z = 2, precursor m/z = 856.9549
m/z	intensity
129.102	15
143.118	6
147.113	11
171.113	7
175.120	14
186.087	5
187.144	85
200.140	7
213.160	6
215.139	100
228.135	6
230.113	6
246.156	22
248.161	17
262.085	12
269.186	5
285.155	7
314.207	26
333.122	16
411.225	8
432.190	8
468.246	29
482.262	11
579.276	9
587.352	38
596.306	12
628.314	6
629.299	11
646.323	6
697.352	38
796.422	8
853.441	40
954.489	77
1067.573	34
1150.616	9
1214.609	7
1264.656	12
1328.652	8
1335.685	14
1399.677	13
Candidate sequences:
1. TLVANM(+15.99)ITGVTQGYTK	very likely
Modifications: oxidation on M6
Formula: C74H125N19O25S
Calculated mass: 1711.8815 Da
Mass error: +8.0 ppm
Share of listed intensity explained: 86%
Backbone bonds with an ion: 14 of 15
Protein: Large ribosomal subunit protein uL6 (rplF, A0ABY6IA43)
Precursor neutral mass: 1711.895 Da
Order not fixed by the main ion series: T1-L2
Peak assignments: {"y1": 147.113, "y2": 248.161, "y3": 411.225, "y4": 468.246, "y5": 596.306, "y6": 697.352, "y7": 796.422, "y8": 853.441, "y9": 954.489, "y10": 1067.573, "y11": 1214.609, "y12": 1328.652, "b2": 215.139, "b3": 314.207, "b6": 646.323, "y1-H2O": 129.102, "y5-NH3": 579.276, "y11-CH4SO": 1150.616, "y12-CH4SO": 1264.656, "y13-CH4SO": 1335.685, "b5-NH3": 482.262, "b6-H2O": 628.314, "b6-NH3": 629.299, "a2": 187.144, "internal VA-CO": 143.118, "internal VA": 171.113, "internal AN": 186.087, "internal LV": 213.160, "internal TQ": 230.113, "internal NM(+15.99)": 262.085, "internal VAN": 285.155, "internal ANM(+15.99)": 333.122, "internal VANM(+15.99)": 432.190}

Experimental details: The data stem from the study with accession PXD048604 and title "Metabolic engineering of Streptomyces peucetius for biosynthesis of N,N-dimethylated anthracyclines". This one is from Streptomyces peucetius subsp. caesius. The peptides result from digestion with trypsin. Setup: Q Exactive HF, HCD.